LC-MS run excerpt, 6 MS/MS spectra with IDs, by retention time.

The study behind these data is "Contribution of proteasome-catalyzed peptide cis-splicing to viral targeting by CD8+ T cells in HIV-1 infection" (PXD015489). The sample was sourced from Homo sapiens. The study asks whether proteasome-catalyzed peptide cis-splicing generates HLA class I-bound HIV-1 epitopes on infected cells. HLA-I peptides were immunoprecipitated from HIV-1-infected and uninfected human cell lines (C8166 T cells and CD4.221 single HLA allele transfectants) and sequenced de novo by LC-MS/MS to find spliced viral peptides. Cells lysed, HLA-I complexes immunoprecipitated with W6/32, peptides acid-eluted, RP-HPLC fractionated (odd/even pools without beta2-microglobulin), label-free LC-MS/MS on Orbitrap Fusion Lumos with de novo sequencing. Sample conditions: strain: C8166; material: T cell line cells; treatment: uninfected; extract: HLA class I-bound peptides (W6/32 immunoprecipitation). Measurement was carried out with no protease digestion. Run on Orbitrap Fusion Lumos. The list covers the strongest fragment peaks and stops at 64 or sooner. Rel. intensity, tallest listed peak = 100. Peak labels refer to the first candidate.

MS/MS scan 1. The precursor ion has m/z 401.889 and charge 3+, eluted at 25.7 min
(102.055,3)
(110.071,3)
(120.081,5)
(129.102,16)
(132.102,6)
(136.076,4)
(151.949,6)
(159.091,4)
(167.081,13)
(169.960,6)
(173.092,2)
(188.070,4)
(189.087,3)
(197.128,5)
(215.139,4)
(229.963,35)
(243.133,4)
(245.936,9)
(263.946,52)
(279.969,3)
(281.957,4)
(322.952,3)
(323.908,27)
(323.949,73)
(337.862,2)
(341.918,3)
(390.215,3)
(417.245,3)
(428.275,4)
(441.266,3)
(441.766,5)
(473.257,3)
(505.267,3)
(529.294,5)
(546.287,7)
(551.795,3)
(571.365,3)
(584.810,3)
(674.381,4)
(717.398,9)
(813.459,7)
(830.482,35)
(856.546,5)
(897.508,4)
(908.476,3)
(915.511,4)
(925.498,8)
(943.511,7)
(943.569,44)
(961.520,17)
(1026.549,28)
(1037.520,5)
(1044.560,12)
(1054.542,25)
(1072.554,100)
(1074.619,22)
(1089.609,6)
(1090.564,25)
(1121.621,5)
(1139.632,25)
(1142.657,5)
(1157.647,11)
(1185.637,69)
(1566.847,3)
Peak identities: a1 at 102.055, y1 at 132.102, y2-H2O at 243.133, y3 at 417.245, y8-NH3^2 at 529.294, y4 at 546.287, y5 at 674.381, y6-NH3 at 813.459, y6 at 830.482, b7-H2O at 925.498, b7 at 943.511, y7 at 943.569, a8 at 1044.560, b8-H2O at 1054.542, b8 at 1072.554, y8 at 1074.619
Candidates:
- EMLRKEREL: 99%
Modified residues: none; Monoisotopic mass: 1202.6441 Da; Order not shown by the fragments: none

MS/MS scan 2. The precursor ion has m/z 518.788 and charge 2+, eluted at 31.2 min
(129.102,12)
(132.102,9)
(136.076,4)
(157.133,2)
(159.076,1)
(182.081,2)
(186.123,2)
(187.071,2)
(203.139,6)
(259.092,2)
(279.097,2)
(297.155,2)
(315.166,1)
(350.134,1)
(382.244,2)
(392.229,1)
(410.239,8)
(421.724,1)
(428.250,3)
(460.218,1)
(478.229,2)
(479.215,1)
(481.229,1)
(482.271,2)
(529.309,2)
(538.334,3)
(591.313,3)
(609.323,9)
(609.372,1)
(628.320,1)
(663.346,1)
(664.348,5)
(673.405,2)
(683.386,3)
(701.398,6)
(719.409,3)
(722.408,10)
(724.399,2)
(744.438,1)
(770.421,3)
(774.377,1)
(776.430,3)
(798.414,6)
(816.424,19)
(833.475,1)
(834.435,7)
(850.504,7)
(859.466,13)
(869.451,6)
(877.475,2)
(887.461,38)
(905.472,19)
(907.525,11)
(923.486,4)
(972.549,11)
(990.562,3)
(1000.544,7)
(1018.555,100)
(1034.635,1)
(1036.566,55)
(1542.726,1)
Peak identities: y1 at 132.102, Y immonium at 136.076, a2 at 159.076, b2 at 187.071, y2 at 203.139, b3-H2O at 297.155, b3 at 315.166, internal-YDA at 350.134, b4-H2O at 410.239, b4 at 428.250, internal-KYDA at 478.229, y4 at 481.229, b5-H2O at 538.334, y5-H2O at 591.313, y5 at 609.323, b6-H2O at 701.398, b6 at 719.409, y6 at 722.408, b7-H2O at 816.424, y7-NH3 at 833.475, b7 at 834.435, y7 at 850.504, a8 at 877.475, b8-H2O at 887.461, b8 at 905.472, y8 at 907.525, p at 1036.566
Candidates:
- EGKIKYDAI: 99%
Modified residues: none; Monoisotopic mass: 1035.5601 Da; Order not shown by the fragments: none

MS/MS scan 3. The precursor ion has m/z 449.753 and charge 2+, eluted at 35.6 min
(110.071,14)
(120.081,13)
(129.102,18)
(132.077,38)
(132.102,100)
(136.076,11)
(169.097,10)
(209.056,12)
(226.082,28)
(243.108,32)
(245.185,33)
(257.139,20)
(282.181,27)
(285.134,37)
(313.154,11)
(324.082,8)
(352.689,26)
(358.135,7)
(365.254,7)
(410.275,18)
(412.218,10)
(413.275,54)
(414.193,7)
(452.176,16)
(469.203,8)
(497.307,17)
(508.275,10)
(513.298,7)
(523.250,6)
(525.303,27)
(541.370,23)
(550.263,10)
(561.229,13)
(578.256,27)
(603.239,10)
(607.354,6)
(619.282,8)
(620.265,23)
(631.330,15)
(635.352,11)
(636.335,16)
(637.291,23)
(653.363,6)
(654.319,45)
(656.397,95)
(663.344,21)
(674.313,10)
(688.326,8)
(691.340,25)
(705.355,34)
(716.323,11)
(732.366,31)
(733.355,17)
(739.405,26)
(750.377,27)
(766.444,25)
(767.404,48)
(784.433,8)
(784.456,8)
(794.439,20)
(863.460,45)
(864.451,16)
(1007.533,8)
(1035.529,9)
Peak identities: y1 at 132.102, internal-PA at 169.097, b2-NH3 at 226.082, b2 at 243.108, y2 at 245.185, internal-PAL at 282.181, b3 at 358.135, internal-KPAL at 410.275, internal-DKPA at 412.218, y4 at 413.275, b4-NH3 at 469.203, y5 at 541.370, b6-NH3 at 637.291, b6 at 654.319, y6 at 656.397, a7 at 739.405, b7-NH3 at 750.377, y7-H2O at 766.444, b7 at 767.404, y7 at 784.456
Candidates:
- NQDKPALL: 99%
Modified residues: none; Monoisotopic mass: 897.4920 Da; Order not shown by the fragments: P5-A6

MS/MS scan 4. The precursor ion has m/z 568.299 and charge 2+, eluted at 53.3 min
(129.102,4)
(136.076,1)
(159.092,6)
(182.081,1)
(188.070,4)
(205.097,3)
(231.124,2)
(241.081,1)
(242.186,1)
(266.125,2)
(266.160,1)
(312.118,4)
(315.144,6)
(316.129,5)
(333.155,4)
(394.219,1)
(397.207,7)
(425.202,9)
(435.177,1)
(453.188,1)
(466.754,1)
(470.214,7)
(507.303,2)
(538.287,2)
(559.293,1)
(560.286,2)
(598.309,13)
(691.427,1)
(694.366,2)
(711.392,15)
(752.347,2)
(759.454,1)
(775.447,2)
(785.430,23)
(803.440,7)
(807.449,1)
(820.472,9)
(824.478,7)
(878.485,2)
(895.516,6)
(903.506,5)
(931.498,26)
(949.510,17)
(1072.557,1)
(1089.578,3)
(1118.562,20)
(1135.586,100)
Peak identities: W immonium at 159.092, y1 at 205.097, b2 at 241.081, internal-LK at 242.186, internal-HQ at 266.125, internal-KH at 266.160, b3 at 312.118, y2-H2O at 315.144, y2-NH3 at 316.129, y2 at 333.155, internal-KHQ at 394.219, a4 at 397.207, b4 at 425.202, y3-NH3 at 453.188, y3 at 470.214, internal-LKHQ at 507.303, b5 at 538.287, p-H2O^2 at 559.293, y4 at 598.309, y5-NH3 at 694.366, y5 at 711.392, a7 at 775.447, b7-H2O at 785.430, b7 at 803.440, y6-NH3 at 807.449, y6 at 824.478, y7-NH3 at 878.485, y7 at 895.516, a8 at 903.506, b8 at 931.498, p at 1135.586
Candidates:
- [Gln->pyro-Glu]-QEALLKHQW: 99%
Modified residues: cyclisation to pyroglutamate on the N-terminus; Monoisotopic mass: 1134.5822 Da; Order not shown by the fragments: Q1-E2

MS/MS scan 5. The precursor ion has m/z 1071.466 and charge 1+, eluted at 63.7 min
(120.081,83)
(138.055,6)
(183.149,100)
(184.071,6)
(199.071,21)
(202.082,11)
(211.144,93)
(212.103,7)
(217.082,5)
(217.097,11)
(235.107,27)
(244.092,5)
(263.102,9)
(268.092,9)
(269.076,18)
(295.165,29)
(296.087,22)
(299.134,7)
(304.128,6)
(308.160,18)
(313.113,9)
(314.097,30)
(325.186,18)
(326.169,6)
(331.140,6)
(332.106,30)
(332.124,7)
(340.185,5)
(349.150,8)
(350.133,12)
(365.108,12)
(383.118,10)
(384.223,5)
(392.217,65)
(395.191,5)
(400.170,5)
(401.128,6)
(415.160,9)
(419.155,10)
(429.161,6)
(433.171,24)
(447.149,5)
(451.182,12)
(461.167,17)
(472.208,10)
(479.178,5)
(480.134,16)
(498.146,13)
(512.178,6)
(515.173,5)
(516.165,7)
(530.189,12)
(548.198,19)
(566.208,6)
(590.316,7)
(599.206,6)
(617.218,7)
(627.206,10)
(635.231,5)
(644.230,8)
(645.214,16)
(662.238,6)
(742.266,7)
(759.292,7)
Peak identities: F immonium at 120.081, b2 at 217.082, y2 at 295.165, internal-SNP at 299.134, internal-NPL at 325.186, internal-FSN-H2O at 331.140, b3 at 332.106, internal-SDF-H2O at 332.124, internal-FSN at 349.150, internal-SDF at 350.133, y3 at 392.217, a4 at 451.182, b4-H2O at 461.167, b4 at 479.178, b5-H2O at 548.198, b5 at 566.208, b6-H2O at 662.238, b7-H2O at 759.292
Candidates:
- ESDFSNPLY: 99%
Modified residues: none; Monoisotopic mass: 1070.4557 Da; Order not shown by the fragments: E1-S2, L8-Y9

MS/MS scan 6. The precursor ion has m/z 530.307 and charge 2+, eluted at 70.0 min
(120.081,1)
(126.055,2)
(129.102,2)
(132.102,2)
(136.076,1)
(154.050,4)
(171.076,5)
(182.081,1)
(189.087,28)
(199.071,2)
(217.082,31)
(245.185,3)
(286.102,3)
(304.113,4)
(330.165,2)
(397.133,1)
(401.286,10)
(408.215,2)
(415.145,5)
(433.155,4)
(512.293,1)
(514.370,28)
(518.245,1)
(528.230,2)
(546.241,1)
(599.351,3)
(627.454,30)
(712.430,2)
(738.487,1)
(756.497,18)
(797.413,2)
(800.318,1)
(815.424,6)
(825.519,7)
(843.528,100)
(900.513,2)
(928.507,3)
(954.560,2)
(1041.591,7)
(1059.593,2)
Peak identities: y1 at 132.102, a2 at 189.087, b2-H2O at 199.071, b2 at 217.082, y2 at 245.185, b3-H2O at 286.102, b3 at 304.113, internal-SEI at 330.165, y3 at 401.286, b7^2 at 408.215, b4-H2O at 415.145, b4 at 433.155, y4 at 514.370, a5 at 518.245, b5-H2O at 528.230, b5 at 546.241, y5 at 627.454, y6-H2O at 738.487, y6 at 756.497, b7-H2O at 797.413, b7 at 815.424, y7-H2O at 825.519, y7 at 843.528, a8 at 900.513, b8 at 928.507, y8-H2O at 954.560
Candidates:
- SESEILRLL: 99%
Modified residues: none; Monoisotopic mass: 1058.5972 Da; Order not shown by the fragments: S1-E2